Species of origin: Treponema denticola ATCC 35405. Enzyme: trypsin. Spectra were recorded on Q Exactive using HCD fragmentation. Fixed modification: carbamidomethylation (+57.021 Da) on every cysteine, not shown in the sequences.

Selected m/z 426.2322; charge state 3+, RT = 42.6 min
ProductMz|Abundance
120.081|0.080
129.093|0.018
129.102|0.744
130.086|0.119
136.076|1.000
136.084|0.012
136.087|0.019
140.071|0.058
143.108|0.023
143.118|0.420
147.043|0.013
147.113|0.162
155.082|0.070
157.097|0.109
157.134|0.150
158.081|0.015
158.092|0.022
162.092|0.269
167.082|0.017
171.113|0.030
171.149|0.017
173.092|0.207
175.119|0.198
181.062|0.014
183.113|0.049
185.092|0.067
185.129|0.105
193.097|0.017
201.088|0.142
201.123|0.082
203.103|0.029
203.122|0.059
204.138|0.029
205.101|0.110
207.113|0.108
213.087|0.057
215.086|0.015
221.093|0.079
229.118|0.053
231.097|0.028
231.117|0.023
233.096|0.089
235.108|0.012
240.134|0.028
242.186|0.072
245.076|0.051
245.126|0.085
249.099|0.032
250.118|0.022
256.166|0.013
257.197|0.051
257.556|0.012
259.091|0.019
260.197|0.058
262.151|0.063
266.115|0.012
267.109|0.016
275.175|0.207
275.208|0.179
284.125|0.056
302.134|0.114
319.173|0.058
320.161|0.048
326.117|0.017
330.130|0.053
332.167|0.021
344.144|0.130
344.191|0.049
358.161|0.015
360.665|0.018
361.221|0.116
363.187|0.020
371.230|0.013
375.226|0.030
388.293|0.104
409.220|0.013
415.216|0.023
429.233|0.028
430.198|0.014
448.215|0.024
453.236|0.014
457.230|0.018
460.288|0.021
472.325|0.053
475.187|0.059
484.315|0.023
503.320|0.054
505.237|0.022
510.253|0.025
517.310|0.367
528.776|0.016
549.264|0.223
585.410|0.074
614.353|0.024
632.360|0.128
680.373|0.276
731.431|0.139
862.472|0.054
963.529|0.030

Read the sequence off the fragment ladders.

The neutral mass is 1275.675 Da for the 3+ precursor at m/z 426.2322.

y ladder as read from the C-terminus, with water plus a proton (19.018) as the base:
y1 147.113: +128.095 = K
y2 275.208: +128.095 = K
y3 388.293: +113.085 = L/I
y4 503.320: +115.027 = D
y5 632.360: +129.040 = E
y6 731.431: +99.071 = V
y7 862.472: +131.041 = M
y8 963.529: +101.057 = T
How far from the last y ion to MH+? 313.15 = a stretch of undetermined residues

Take a proton (1.007) as the start and read the b series from the N-terminus:
b2 185.129: +184.122 = a gap (could be A + L/I, in either order)
b4 415.216: +230.087 = a gap (could be E + T, in either order)

From b 185.129, y 963.529 and the neutral mass: 129.03 = E

So far the sequence reads <184.122>ETMVEDLKK, with masses in place of the unread parts. Read L as L or I.

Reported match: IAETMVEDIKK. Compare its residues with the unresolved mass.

Gap 184.122 -> IA (184.121)
Peptide mass: 1275.674 Da (calculated).

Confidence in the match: very high, 99%
Ion assignments: {"129.102": "y(1)-H2O", "130.086": "y(1)-NH3", "147.113": "y(1)", "157.134": "a(2)", "185.129": "b(2)", "257.197": "y(2)-H2O", "275.208": "y(2)", "388.293": "y(3)", "415.216": "b(4)", "503.320": "y(4)", "614.353": "y(5)-H2O", "632.360": "y(5)", "731.431": "y(6)", "862.472": "y(7)", "963.529": "y(8)"}